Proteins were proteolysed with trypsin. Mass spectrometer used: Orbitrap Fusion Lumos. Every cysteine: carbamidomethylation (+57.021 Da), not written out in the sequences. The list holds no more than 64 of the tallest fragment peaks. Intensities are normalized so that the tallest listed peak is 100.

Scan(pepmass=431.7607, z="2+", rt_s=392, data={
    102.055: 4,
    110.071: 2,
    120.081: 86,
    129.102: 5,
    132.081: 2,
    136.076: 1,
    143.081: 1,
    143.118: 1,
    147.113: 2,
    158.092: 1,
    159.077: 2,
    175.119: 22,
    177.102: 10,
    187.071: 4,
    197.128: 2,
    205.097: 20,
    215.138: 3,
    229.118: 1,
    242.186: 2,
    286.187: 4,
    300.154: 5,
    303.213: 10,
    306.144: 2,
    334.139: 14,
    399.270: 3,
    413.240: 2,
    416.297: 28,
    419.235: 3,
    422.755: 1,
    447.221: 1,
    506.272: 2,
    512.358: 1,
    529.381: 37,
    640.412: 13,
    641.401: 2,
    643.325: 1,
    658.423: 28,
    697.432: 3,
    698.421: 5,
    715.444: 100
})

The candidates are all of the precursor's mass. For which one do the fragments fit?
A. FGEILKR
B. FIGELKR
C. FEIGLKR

Answer: A (FGEILKR). Counting the matched b and y ions gives 9 for A, 5 for B and 5 for C.

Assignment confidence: 0.99
Ions assigned: 715.444 -> y6, 120.081 -> F immonium, 529.381 -> y4, 416.297 -> y3, 658.423 -> y5, 175.119 -> y1, 205.097 -> b2, 334.139 -> b3, 640.412 -> y5-H2O, 303.213 -> y2, 177.102 -> a2, 300.154 -> int. GEI, 698.421 -> y6-NH3, 102.055 -> E immonium, 187.071 -> int. GE, 286.187 -> y2-NH3, 697.432 -> y6-H2O, 399.270 -> y3-NH3, 242.186 -> int. LK, 413.240 -> int. GEIL, 159.077 -> int. GE-CO, 306.144 -> a3, 641.401 -> y5-NH3, 512.358 -> y4-NH3, 158.092 -> y1-NH3, 447.221 -> b4, 422.755 -> parent-H2O^2